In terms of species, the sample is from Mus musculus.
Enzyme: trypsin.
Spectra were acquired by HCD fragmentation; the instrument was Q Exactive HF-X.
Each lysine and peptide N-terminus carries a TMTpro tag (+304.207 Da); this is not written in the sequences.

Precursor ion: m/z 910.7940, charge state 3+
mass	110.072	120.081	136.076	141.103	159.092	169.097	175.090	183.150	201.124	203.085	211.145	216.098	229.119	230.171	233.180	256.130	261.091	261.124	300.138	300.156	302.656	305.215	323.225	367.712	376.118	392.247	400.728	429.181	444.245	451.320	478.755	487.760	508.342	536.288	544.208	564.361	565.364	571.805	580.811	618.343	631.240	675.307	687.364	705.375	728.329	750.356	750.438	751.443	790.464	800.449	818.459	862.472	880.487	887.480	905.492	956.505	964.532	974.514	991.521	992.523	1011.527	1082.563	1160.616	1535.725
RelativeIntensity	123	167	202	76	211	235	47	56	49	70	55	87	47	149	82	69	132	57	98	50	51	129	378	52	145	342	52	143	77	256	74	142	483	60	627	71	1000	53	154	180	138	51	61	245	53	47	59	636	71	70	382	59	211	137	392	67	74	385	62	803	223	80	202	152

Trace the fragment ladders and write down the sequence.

Since the precursor at m/z 910.7940 has charge 3+, its neutral mass is 2729.360 Da.

y-ion ladder, read starting at the C-terminus, from H2O plus a proton (19.018):
y1 451.320: +432.302 = K(+304.21)
y2 508.342: +57.022 = G
y3 565.364: +57.022 = G
y4 751.443: +186.079 = W
y5 880.487: +129.044 = E
y6 1011.527: +131.040 = M
y7 1082.563: +71.036 = A
Taking the last y ion from MH+ leaves 1647.80 = a stretch of undetermined residues

b ladder, read from the N-terminal end, beginning with a proton (1.007):
b1 392.247: +391.240 = S with the terminal +304.21
b3 618.343: +226.096 = a gap that fits E + P (order open)
b4 705.375: +87.032 = S
b5 818.459: +113.084 = L/I
b6 905.492: +87.033 = S
b7 992.523: +87.031 = S
b9 1160.616: +168.093 = a gap that fits A + P (order open)
b? 1535.725: +375.109 = a stretch of undetermined residues

Joining the ladders at b 1535.725 and y 1082.563: 113.09 = L/I

These steps get as far as S{226.096}SLSS{168.093}{375.109}LAMEWGGK, leaving the gaps open. I and L are not distinguished.

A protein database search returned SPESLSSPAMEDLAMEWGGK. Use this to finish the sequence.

PE weighs 226.095, for the gap of 226.096.
PA weighs 168.090, for the gap of 168.093.
MED weighs 375.110, for the gap of 375.109.
Its calculated mass is 2729.354 Da, and the precursor gives 2729.360.

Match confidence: 99%
Annotated peaks:
y3 565.364
b7 992.523
y4 751.443
internal PAMED 544.208
y2 508.342
b6 905.492
b7-H2O 974.514
b5 818.459
b1 392.247
y1 451.320
b4 705.375
internal PA 169.097
y6 1011.527
imm. W 159.092
y5 880.487
b9 1160.616
b3 618.343
b12 1535.725
internal MED 376.118
internal PAME 429.181
b6-H2O 887.480
internal ME 261.091
intact tag 305.215
internal PAM 300.138
y7 1082.563
internal PA-CO 141.103
a7 964.532
a5 790.464
b5-H2O 800.449
internal AM 203.085
internal SPA 256.130
b4-H2O 687.364
y5-H2O 862.472
y4-NH3++ 367.712
internal DLA 300.156
internal SL 201.124
internal AM-CO 175.090
internal DL 229.119